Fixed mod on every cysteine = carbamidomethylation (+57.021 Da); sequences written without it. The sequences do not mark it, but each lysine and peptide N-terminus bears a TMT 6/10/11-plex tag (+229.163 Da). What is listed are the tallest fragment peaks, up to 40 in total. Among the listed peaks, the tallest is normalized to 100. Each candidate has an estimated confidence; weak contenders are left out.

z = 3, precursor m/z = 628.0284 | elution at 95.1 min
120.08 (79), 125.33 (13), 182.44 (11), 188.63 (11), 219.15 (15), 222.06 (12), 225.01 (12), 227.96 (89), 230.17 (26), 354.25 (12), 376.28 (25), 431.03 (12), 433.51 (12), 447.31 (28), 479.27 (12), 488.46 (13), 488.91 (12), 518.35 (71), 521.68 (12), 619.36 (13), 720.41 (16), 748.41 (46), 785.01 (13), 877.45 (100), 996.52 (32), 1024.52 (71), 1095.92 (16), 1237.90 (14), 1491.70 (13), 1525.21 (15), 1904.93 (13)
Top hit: LEFEEFVQLAAK
Certainty: confident
Mods: only the fixed ones
Chemical formula: C83[13C]8H142N16[15N]2O24
Explained intensity: 61%
Backbone bonds with an ion: 7 of 11
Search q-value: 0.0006
Protein match: Troponin C, isoform 2 (TpnC47D, P47948)
Organism: Drosophila melanogaster
Observed mass: 1881.063 Da
Annotation:
b5 877.45
imm. F 120.08
y3 518.35
b6 1024.52
b4 748.41
a6 996.52
y2 447.31
intact tag 230.17
y1 376.28
a4 720.41
b3 619.36

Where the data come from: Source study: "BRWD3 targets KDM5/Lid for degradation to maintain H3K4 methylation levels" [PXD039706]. Species: Drosophila melanogaster. The sample: material: embryos; time: 18-24 h after egg laying; extract: anti-HA immunoprecipitation; mixed conditions: BRWD3-HA IP and Oregon-R control IP, 3 replicates each. Protease for the digest: trypsin. The spectra come from Orbitrap Fusion, and fragmentation was by HCD.